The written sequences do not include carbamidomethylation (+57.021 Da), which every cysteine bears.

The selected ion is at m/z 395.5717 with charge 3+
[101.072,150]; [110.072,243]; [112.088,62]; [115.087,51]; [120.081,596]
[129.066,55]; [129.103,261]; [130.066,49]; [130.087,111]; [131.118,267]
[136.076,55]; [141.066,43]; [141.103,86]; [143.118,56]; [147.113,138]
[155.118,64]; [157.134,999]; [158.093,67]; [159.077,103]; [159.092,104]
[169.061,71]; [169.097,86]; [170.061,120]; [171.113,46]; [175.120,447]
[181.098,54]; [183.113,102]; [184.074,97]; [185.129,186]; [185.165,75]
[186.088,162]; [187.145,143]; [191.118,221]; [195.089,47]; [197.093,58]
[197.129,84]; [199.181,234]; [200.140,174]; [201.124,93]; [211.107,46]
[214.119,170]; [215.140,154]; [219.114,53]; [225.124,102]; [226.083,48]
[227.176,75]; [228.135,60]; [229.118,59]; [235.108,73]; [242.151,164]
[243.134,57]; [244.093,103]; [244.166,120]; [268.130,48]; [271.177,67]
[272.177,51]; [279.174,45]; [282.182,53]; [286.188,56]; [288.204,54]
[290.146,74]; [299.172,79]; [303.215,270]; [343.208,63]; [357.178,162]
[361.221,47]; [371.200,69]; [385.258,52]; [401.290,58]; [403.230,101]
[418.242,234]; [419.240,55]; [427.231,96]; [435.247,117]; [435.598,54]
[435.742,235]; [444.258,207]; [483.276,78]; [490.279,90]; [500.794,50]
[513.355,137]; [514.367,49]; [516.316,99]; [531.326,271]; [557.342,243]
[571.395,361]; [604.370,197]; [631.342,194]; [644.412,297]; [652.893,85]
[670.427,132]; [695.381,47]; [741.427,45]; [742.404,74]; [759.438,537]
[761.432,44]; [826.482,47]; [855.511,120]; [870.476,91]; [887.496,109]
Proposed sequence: ALLQDLIDRK
Match probability: 0.99
Modifications: none
Molecular formula: C52H93N15O16
Monoisotopic mass: 1183.6925 Da
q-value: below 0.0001
Taxon: Neurospora crassa
Observed mass: 1183.693 Da
Order not shown by the fragments: none
Assigned peaks: 101.072: imm(Q), 112.088: imm(R-NH3), 129.103: y1-H2O+, 130.087: y1-NH3+, 147.113: y1+, 157.134: a2+, 185.129: b2+, 286.188: y2-NH3+, 303.215: y2+, 357.178: internal-LQD, 418.242: y3+, 435.247: y7-H2O++, 435.742: y7-NH3++, 500.794: y8++, 531.326: y4+, 557.342: y9++, 644.412: y5+, 741.427: y6-H2O+, 742.404: y6-NH3+, 759.438: y6+, 870.476: y7-NH3+, 887.496: y7+

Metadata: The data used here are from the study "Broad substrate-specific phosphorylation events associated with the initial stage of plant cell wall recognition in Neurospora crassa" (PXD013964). The sample under study is from Neurospora crassa. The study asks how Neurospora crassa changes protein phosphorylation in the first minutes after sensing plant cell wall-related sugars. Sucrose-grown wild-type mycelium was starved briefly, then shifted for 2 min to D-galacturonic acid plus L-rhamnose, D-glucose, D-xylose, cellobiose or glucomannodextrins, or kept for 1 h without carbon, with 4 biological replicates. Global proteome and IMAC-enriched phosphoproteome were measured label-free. Experimental condition: strain: FGSC 2489; genotype: wild type; medium: Vogel's salts, pre-grown on 2% sucrose; treatment: D-xylose; dose: 2 mM; time: 2 minute. Proteins were digested with trypsin. The measurements were made on Q Exactive.